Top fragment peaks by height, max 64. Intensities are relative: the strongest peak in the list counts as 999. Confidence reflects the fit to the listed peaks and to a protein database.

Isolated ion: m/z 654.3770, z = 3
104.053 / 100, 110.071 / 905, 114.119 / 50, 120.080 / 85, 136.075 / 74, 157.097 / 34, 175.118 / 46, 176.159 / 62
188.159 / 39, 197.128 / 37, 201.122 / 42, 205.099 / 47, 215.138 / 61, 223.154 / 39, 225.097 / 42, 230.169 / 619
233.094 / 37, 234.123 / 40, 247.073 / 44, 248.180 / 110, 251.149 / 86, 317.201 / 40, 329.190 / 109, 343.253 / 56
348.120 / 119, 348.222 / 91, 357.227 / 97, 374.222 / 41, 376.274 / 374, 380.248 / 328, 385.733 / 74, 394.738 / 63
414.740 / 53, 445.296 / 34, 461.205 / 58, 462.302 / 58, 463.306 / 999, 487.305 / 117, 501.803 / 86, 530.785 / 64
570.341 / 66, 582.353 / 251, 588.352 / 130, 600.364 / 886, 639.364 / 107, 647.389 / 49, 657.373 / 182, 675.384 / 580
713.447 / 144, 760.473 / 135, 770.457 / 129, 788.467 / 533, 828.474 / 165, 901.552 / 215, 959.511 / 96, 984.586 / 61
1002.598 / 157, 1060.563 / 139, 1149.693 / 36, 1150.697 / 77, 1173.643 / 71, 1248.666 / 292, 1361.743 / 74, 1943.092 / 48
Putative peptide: [+229.1629]-SGLTSIITMDLHSK[+229.1629] (0.99)
Molecular formula: C80[13C]8H151N19[15N]2O26S
Monoisotopic mass: 1960.1069 Da
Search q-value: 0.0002
Order not shown by the fragments: none
Annotation: y2 463.31; Imm-H 110.07; y3 600.36; intact tag 230.17; b5 675.38; b6 788.47; y1 376.27; b10 1248.67; y3-H2O 582.35; b7 901.55; b5-H2O 657.37; y5 828.47; b8 1002.60; y4 713.45; y7 1060.56; a6 760.47; b4 588.35; b6-H2O 770.46; internal TMD 348.12; b3 487.31; Imm-M 104.05; y4^2+ 357.23; y6 959.51; y4-H2O^2+ 348.22; internal LH 251.15; b11 1361.74; y8 1173.64; b4-H2O 570.34; y7^2+ 530.79; internal LT 215.14; b8-H2O 984.59; internal ITMD 461.21; y5^2+ 414.74; a5 647.39; internal TM-CO 205.10; internal MD 247.07; internal HS 225.10; internal SI 201.12; b2 374.22; b1 317.20; internal LH-CO 223.15; internal TM 233.09; internal LT-H2O 197.13; y2-H2O 445.30

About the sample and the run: The analysed material came from Nematostella vectensis. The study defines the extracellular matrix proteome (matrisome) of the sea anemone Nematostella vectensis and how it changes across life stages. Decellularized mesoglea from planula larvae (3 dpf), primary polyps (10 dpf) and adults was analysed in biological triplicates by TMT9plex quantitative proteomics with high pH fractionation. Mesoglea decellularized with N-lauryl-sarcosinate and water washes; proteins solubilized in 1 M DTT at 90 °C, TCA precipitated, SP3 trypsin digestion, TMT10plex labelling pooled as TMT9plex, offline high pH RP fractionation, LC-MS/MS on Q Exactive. Recorded for this sample: material: decellularized mesoglea (extracellular matrix). enzyme=trypsin. Analysis was carried out on Q Exactive.